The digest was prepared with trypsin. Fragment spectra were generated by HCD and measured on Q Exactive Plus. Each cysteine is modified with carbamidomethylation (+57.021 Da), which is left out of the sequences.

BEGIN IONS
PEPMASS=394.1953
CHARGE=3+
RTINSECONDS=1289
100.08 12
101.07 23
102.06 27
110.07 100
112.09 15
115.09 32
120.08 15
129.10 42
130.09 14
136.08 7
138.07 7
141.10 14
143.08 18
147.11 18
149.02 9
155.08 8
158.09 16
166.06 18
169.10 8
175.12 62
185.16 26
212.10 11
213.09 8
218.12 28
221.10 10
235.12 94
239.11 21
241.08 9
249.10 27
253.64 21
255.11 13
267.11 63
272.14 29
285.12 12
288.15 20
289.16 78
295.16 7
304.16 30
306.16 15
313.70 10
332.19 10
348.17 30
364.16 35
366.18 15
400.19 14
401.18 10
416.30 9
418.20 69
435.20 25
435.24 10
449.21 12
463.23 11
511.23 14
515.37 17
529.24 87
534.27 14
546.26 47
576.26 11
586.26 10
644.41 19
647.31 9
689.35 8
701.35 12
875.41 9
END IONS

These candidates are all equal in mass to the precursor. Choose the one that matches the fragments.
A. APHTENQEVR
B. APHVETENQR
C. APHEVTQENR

Answer: C (APHEVTQENR).

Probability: 99%
Peak labels:
ion	m/z
imm Q	101.07
imm E	102.06
imm H	110.07
imm R-NH3	112.09
a2	141.10
y1-NH3	158.09
b2	169.10
y1	175.12
int PH	235.12
int HE-CO	239.11
int HE-H2O	249.10
int HE	267.11
y2-NH3	272.14
b3-H2O	288.15
y2	289.16
b3	306.16
int HEV-H2O	348.17
int PHE	364.16
int HEV	366.18
y3-H2O	400.19
y3-NH3	401.18
y3	418.20
b4	435.20
int PHEV	463.23
y4-NH3	529.24
b5	534.27
y4	546.26
y5	647.31
y7	875.41